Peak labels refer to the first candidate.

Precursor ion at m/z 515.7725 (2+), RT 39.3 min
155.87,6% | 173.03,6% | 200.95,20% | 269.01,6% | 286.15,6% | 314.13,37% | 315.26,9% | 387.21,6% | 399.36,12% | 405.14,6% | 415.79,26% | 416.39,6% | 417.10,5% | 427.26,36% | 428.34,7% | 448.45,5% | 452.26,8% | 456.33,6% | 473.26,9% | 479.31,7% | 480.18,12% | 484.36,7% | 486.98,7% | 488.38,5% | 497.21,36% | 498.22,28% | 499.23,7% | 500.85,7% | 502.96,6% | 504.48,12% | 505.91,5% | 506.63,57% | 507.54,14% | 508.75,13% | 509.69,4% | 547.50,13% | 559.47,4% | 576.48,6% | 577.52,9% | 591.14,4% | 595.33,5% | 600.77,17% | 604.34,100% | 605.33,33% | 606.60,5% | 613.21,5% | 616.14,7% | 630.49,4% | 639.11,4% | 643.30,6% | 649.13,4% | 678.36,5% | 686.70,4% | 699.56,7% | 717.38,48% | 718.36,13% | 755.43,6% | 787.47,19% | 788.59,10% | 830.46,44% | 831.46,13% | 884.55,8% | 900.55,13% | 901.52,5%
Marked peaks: y6 = 604.34 | y7 = 717.38 | y8 = 830.46 | y8(2+) = 415.79 | y9(2+) = 480.18 | b2 = 200.95 | b3 = 314.13 | b4 = 427.26 | b5 = 484.36 | b8 = 755.43 | b9 = 884.55 | b6-18 = 595.33 | a2 = 173.03 | a3 = 286.15 | a4 = 399.36 | a5 = 456.33 | parent-18(2+) = 506.63 | b4 isotope = 428.34 | y6 isotope = 605.33 | y7 isotope = 718.36 | y8 isotope = 831.46
Potential peptides:
1. AEILGEAAEK - near certain, 99%
Mods: none
Chemical formula: C44H75N11O17
Theoretical neutral mass: 1029.5342 Da
Error: -3.7 ppm
Explained intensity: 58%
From protein: Chromodomain-helicase-DNA-binding protein 6 (CHD6, Q8TD26)
Protein positions: 1241-1250
Protein's organism: Homo sapiens
Order taken from the database: E6-A8

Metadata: The sample derives from Homo sapiens. The proteins were cleaved with trypsin. Acquisition details: instrument LTQ Orbitrap Velos, fragmentation CID. Expect fragment mass errors of up to 0.5 m/z.